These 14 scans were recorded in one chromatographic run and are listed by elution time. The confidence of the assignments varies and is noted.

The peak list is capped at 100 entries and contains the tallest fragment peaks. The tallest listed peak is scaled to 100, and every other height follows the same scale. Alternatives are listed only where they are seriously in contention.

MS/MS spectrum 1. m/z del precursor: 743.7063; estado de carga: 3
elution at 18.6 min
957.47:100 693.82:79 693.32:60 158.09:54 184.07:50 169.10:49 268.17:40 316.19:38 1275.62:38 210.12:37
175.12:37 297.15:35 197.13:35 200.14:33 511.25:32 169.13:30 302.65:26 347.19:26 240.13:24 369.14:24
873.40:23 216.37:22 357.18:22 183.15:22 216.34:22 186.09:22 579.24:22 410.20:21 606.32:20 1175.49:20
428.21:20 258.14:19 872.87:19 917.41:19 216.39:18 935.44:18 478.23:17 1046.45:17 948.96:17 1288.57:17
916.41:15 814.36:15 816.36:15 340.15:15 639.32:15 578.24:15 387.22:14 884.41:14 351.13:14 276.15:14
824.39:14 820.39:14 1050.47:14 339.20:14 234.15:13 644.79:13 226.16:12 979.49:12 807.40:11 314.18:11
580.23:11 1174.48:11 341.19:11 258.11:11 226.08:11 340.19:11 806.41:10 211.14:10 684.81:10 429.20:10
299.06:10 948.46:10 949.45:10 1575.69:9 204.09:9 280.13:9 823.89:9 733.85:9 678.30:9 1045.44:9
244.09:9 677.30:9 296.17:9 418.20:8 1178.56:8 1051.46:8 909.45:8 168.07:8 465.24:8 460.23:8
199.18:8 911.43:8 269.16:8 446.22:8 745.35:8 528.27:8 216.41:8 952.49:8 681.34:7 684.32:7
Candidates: no peptide assigned
Observed mass: 2228.097 Da

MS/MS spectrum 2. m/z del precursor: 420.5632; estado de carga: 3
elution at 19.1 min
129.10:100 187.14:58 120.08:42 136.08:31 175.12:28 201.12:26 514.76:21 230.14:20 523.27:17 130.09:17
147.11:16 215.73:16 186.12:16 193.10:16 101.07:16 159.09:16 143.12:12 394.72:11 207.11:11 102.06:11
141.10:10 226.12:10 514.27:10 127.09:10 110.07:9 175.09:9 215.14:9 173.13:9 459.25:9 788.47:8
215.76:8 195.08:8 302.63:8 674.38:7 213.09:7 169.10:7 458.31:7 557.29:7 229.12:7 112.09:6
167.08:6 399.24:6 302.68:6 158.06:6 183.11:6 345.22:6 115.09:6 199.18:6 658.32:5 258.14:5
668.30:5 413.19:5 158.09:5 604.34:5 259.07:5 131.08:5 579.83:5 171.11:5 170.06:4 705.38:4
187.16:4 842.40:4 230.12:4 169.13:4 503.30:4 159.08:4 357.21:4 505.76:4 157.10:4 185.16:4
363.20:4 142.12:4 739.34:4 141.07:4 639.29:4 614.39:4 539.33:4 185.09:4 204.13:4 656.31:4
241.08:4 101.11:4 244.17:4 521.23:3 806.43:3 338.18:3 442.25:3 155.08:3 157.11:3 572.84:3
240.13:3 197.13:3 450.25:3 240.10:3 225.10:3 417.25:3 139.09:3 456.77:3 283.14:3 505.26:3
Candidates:
#1 TLQELTDQRR (confidence 85%)
Calculated mass: 1258.6630 Da; Precursor mass error: +3.8 ppm; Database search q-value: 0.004; Species: Echinococcus multilocularis; Observed mass: 1258.668 Da
Annotation:
mz,ion
187.14,a2
175.12,y1
514.76,y8-NH3++
230.14,y3++
523.27,y8++
101.07,imm. Q
394.72,y6++
102.06,imm. E
514.27,y8-H2O++
215.14,b2
459.25,y7++
112.09,imm. R-NH3
658.32,y5-NH3
158.09,y1-NH3
338.18,y5++
442.25,y3-NH3
157.11,y1-H2O
197.13,b2-H2O

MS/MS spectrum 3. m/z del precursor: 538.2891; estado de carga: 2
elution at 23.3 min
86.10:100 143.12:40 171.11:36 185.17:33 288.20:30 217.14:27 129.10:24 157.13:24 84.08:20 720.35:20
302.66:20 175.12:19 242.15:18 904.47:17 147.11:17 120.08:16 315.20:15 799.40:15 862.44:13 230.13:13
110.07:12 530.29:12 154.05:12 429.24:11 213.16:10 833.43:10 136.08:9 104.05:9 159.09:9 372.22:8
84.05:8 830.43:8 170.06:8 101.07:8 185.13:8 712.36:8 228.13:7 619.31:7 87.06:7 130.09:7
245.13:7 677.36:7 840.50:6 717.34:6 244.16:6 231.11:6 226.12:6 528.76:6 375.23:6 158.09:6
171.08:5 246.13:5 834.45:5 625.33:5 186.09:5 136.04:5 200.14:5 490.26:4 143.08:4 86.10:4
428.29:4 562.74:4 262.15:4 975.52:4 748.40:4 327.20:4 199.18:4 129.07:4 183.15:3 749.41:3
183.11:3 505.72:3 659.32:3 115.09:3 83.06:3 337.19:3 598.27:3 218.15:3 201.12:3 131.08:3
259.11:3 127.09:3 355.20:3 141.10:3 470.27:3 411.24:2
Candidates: unassigned
Observed mass: 1074.564 Da
Several fragments fit a peptide of similar m/z: VLNAFTGPQK, charge 2, m/z 537.80; its peaks: y1 147.11, b2 213.16, b3 327.20, y3 372.22, y5 530.29, y7 748.40, y8 862.44, y9 975.52

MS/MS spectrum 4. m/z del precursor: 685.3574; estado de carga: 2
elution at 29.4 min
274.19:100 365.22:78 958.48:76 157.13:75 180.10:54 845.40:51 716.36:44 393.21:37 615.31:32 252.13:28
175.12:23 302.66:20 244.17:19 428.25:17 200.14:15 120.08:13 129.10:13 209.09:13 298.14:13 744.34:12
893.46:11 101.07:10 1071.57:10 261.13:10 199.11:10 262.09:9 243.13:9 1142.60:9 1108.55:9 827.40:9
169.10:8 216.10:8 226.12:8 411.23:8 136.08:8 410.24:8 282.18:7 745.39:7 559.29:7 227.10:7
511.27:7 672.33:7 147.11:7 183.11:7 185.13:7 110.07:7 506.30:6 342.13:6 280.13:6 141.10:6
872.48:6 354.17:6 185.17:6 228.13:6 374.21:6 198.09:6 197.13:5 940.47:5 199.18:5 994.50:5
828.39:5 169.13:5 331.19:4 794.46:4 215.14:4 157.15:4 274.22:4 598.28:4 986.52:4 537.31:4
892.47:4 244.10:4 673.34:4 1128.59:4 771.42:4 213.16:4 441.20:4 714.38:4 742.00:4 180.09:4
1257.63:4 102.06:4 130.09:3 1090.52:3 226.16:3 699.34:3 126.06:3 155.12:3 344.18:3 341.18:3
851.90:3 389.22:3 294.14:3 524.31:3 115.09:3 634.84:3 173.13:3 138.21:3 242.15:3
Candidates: none found
Observed mass: 1368.700 Da

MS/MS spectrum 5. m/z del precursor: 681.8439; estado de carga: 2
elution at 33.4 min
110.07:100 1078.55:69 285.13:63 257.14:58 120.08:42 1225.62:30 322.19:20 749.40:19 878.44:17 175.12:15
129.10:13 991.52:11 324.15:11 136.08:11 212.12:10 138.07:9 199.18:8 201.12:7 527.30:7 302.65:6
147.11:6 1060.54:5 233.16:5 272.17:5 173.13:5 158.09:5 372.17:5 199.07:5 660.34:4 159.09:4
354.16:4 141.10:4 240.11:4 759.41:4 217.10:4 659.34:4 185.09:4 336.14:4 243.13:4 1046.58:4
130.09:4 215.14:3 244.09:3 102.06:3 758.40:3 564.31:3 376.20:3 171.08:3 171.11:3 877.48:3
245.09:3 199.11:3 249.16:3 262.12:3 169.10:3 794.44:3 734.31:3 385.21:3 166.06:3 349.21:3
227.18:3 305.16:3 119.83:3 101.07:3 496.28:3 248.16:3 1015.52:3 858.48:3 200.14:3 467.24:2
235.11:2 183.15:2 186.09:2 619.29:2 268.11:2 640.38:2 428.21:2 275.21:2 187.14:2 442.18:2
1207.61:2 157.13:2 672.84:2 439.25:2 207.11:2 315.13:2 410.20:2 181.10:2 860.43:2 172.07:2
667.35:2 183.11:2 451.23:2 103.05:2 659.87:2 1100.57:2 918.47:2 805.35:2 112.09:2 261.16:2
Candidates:
#1 HNQRRGGGGGNPR (confidence 45%)
Observed mass: 1361.673 Da
Annotation:
mz,ion
110.07,imm. H
1225.62,y12
749.40,b6
175.12,y1
272.17,y2
158.09,y1-NH3
101.07,imm. Q
672.84,parent-H2O++
172.07,int(GGG)
112.09,imm. R-NH3

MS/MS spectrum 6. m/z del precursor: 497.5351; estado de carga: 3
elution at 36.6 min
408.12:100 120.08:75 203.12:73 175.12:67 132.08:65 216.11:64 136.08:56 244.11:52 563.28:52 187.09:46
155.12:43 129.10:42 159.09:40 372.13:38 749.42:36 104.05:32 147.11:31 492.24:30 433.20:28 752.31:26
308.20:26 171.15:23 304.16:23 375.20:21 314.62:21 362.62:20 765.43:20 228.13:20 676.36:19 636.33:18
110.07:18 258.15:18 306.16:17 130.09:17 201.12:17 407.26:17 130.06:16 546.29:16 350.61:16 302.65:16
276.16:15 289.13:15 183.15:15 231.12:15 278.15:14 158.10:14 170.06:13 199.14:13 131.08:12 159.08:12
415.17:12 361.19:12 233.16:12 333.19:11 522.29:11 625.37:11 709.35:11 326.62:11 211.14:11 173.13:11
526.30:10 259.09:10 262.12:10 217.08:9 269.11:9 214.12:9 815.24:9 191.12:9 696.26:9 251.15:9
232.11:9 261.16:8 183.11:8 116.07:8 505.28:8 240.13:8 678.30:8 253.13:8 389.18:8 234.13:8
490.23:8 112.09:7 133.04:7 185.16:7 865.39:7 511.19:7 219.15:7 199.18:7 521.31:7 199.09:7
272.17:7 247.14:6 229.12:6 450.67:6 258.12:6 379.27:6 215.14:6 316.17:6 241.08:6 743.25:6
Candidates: unidentified
Observed mass: 1489.583 Da

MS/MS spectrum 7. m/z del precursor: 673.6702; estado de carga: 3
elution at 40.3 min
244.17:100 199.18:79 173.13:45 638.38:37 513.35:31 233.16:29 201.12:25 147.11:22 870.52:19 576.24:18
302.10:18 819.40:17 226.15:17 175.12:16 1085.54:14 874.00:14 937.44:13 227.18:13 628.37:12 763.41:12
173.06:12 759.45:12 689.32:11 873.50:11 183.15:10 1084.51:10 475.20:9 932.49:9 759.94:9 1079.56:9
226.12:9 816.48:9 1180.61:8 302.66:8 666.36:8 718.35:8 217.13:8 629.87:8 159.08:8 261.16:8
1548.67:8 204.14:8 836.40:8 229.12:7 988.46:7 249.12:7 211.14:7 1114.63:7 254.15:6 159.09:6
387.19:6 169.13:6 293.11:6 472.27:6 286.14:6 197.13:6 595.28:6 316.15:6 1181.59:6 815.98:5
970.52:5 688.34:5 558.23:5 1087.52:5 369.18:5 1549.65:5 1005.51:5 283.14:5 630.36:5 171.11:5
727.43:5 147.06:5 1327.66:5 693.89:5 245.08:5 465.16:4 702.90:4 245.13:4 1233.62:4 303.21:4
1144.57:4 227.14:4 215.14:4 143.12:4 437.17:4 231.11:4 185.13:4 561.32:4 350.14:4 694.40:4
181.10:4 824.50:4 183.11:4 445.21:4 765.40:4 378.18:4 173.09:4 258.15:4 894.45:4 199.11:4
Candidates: none found
Observed mass: 2017.989 Da

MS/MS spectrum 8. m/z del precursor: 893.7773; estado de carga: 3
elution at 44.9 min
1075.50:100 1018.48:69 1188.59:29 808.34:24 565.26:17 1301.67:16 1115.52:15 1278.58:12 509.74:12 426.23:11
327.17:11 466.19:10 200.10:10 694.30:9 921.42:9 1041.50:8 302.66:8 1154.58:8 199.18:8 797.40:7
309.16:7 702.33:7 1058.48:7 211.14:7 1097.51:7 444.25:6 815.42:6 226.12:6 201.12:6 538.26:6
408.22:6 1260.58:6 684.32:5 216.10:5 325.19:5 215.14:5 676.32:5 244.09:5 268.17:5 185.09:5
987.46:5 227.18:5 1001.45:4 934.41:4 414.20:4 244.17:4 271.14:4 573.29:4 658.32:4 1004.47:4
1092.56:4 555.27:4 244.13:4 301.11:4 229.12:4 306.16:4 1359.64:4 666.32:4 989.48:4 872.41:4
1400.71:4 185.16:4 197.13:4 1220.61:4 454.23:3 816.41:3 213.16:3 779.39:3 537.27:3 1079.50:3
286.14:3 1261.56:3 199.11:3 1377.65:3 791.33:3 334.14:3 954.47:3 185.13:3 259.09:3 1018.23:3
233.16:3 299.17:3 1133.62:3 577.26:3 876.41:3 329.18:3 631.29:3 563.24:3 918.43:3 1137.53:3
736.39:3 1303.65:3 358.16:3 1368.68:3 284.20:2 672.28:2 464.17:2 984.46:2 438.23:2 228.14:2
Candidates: no reliable match
Observed mass: 2678.310 Da
Several fragments fit a peptide of similar m/z: AATTVEELGDQYVLIGPLNEVC(+57.02)MR, charge 3, m/z 893.44; its peaks: b3 244.13, y2 306.16, b5 444.25, y3 466.19, y4 565.26, b6 573.29, y5 694.30, b7 702.33, y6 808.34, y7 921.42, b10 987.46, y8 1018.48, y9 1075.50, b11 1115.52, y10 1188.59, b12 1278.58, y11 1301.67, b13 1377.65

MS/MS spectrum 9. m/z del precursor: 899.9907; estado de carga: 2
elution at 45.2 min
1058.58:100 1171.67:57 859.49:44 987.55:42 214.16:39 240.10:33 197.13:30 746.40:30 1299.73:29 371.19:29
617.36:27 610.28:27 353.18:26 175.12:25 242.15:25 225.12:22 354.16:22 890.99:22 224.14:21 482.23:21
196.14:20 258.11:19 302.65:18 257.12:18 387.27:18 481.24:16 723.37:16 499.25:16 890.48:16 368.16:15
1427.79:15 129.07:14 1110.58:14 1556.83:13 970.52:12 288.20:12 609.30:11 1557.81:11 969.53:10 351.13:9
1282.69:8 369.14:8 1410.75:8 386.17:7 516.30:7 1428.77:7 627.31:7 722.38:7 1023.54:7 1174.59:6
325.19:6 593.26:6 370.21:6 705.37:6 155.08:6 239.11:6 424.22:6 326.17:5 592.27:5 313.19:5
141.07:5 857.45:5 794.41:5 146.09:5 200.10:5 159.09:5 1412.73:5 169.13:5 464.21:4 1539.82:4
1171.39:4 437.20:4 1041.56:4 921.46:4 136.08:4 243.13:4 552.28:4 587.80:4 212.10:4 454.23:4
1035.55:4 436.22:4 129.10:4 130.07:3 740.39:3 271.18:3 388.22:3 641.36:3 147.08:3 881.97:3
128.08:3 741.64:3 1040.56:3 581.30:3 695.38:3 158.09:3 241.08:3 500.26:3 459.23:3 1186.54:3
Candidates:
#1 QLEQQLAQLETEVLR selected as M+1 (confidence 90%)
Calculated mass: 1796.9632 Da; Observed mass: 1797.967 Da (M+1 peak)
Annotation:
mz,ion
1058.58,y9
1171.67,y10
859.49,y7
987.55,y8
214.16,a2
240.10,int(EQ-H2O)
746.40,y6
1299.73,y11
371.19,b3
617.36,y5
610.28,b5-NH3
353.18,b3-H2O
175.12,y1
242.15,b2
225.12,b2-NH3
354.16,b3-NH3
890.99,parent-H2O++ isotope
224.14,b2-H2O
482.23,b4-NH3
258.11,int(EQ)
257.12,int(QQ)
387.27,y3
481.24,b4-H2O
723.37,b6-NH3
499.25,b4
890.48,parent-H2O++
368.16,int(EQQ-H2O)
1427.79,y12
1556.83,y13
970.52,y8-NH3
288.20,y2
609.30,b5-H2O
969.53,y8-H2O
1282.69,y11-NH3
1410.75,y12-NH3
386.17,int(EQQ)
627.31,b5
722.38,b6-H2O
370.21,int(QQL)
313.19,int(QLA)
794.41,b7-NH3
200.10,int(AQ)
1041.56,y9-NH3
243.13,int(LE)
1035.55,b9-NH3
740.39,b6
271.18,y2-NH3
641.36,y11-H2O++
1040.56,y9-H2O
158.09,y1-NH3

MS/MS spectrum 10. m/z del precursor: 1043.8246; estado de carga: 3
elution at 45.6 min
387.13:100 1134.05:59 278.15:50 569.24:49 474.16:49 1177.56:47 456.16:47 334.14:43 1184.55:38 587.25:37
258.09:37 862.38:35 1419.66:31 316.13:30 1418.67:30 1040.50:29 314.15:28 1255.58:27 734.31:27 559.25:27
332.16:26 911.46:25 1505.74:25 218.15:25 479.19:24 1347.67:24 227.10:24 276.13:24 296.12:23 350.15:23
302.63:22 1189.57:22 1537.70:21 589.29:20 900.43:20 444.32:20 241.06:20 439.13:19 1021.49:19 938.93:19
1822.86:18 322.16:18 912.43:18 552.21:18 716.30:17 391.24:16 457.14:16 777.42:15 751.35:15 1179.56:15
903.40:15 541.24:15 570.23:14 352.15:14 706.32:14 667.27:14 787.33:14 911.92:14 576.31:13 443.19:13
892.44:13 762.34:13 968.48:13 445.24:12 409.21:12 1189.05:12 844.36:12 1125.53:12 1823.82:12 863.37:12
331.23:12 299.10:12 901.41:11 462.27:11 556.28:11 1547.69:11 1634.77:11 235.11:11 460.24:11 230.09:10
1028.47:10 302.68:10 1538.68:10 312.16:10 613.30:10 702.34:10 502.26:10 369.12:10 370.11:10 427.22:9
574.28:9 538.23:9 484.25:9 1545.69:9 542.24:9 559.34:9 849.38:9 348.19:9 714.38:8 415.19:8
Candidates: no peptide assigned
Observed mass: 3128.452 Da
Several fragments fit a peptide of similar m/z: STYWEYAYEDSMDLIAK, charge 2, m/z 1042.96; its peaks: y2 218.15, y3 331.23, b3 352.15, y4 444.32, b4 538.23, y5 559.34, y7 777.42, y8 892.44, y9 1021.49, y10 1184.55, y11 1255.58, y13 1547.69

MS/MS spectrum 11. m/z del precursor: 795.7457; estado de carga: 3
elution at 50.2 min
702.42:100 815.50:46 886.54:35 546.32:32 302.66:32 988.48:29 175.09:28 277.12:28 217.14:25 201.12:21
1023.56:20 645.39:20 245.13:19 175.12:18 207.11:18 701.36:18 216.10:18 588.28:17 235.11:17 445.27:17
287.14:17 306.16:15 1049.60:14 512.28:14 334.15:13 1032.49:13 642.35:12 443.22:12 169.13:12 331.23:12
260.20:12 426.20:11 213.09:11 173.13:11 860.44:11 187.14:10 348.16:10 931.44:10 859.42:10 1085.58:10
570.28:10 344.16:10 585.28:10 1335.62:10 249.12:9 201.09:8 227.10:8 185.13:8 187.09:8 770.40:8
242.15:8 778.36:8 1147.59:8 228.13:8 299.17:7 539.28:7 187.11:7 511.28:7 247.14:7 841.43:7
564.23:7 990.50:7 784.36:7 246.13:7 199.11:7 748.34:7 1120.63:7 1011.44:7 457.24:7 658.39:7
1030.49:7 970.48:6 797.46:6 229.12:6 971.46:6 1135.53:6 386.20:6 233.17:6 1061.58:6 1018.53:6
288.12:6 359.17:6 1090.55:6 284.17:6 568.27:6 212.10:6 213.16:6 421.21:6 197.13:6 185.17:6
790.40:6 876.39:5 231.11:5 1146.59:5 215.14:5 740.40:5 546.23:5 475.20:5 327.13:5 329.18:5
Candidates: none found
Observed mass: 2384.215 Da

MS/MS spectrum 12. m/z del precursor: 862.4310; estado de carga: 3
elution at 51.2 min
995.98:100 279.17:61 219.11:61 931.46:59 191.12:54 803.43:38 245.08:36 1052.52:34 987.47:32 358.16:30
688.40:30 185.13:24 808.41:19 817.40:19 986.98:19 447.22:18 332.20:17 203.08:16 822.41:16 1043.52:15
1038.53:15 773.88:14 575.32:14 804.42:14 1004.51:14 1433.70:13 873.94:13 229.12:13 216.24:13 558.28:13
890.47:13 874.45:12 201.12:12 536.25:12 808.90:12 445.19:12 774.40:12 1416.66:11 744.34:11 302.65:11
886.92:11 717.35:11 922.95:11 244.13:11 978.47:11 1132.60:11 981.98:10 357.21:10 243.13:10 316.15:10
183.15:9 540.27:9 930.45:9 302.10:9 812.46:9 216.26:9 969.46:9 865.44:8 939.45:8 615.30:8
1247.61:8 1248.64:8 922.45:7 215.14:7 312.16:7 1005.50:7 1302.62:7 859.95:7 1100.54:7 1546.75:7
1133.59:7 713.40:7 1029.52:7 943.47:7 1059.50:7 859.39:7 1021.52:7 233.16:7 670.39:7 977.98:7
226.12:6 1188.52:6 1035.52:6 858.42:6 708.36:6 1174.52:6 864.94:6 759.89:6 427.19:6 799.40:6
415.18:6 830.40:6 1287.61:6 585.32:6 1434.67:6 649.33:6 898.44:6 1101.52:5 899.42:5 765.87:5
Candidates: none found
Observed mass: 2584.271 Da

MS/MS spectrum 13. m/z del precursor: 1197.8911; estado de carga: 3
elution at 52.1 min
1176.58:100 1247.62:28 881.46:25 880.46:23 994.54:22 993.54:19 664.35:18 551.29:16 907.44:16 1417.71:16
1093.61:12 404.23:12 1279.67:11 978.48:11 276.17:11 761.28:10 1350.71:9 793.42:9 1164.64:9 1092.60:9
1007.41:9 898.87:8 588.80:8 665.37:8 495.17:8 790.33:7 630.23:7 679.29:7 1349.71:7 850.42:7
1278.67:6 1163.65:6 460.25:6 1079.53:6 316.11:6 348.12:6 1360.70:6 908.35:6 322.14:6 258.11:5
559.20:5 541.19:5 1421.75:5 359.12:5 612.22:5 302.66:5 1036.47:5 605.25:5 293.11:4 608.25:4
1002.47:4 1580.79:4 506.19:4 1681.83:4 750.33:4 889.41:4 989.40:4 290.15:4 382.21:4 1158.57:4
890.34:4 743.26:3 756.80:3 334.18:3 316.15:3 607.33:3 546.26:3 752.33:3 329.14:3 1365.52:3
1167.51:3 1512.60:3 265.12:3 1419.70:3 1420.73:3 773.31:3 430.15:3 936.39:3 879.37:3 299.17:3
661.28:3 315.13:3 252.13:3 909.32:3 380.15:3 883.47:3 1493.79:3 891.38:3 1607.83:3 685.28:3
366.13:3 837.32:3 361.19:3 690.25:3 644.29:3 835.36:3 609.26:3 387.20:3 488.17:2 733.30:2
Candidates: not identified
Observed mass: 3590.651 Da

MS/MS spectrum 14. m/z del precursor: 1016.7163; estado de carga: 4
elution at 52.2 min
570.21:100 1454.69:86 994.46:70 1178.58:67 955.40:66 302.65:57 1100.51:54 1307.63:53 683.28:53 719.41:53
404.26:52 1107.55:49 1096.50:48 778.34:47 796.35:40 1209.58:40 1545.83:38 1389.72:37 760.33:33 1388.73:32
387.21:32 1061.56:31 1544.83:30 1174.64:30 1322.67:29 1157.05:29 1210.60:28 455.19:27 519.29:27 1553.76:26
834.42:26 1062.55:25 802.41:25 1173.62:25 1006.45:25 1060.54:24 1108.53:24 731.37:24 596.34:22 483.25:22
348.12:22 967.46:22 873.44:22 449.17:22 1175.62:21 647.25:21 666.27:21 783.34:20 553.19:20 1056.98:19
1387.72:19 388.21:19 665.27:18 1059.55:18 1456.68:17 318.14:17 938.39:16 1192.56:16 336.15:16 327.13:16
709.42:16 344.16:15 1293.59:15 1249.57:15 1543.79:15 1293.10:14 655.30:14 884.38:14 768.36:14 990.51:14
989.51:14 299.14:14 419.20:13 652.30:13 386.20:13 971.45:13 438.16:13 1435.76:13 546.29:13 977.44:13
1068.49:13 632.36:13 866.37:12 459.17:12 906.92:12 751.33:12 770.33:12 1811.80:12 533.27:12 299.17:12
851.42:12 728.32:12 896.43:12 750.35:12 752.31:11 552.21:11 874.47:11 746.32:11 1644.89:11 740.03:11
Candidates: unassigned
Observed mass: 4062.836 Da
Several fragments fit a peptide of similar m/z: ILPNSALLIEALMNFTDR, charge 2, m/z 1016.05; its peaks: b6 596.34, b7 709.42, y6 783.34, y7 896.43, y9 1096.50, y11 1322.67, y12 1435.76

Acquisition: The sample comes from Echinococcus multilocularis. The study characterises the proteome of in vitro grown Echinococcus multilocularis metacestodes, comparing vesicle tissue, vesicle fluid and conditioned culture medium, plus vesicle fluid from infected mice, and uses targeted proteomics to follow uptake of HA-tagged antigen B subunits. The sample: material: metacestode vesicle tissue; method: nanoLC C18, Q Exactive, data-dependent label-free. Protease: trypsin. Which fragmentation method? HCD.